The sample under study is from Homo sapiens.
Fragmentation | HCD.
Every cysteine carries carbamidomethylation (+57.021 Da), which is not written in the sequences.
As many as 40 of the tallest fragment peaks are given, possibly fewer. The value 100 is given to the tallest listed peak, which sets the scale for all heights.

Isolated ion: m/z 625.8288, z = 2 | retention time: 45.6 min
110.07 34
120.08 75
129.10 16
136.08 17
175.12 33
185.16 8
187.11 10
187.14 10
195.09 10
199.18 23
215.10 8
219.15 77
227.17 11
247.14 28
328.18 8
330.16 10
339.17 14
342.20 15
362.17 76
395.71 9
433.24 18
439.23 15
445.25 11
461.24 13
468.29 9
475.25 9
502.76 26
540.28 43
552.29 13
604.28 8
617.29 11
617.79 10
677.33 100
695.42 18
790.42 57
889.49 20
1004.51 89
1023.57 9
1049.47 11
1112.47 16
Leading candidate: FVDVLHTYTR
Conf.: firm
Also possible: -
Modifications: none | Chemical formula: C58H87N15O16 | Calculated monoisotopic mass: 1249.6455 Da | Bonds covered: 8 of 9 | Species: Homo sapiens | Stretches of unproven order: Y8-T9
Interpreted peaks:
imm(H)	110.07
imm(F)	120.08
imm(Y)	136.08
y_1	175.12
internal-VD-CO	187.11
internal-VD	215.10
a_2	219.15
b_2	247.14
internal-DVL	328.18
y_5-H2O++	330.16
y_5++	339.17
b_3	362.17
y_6++	395.71
a_4	433.24
y_3	439.23
y_7++	445.25
b_4	461.24
y_8++	502.76
y_4	540.28
y_9++	552.29
y_5	677.33
y_6	790.42
y_7	889.49
y_8	1004.51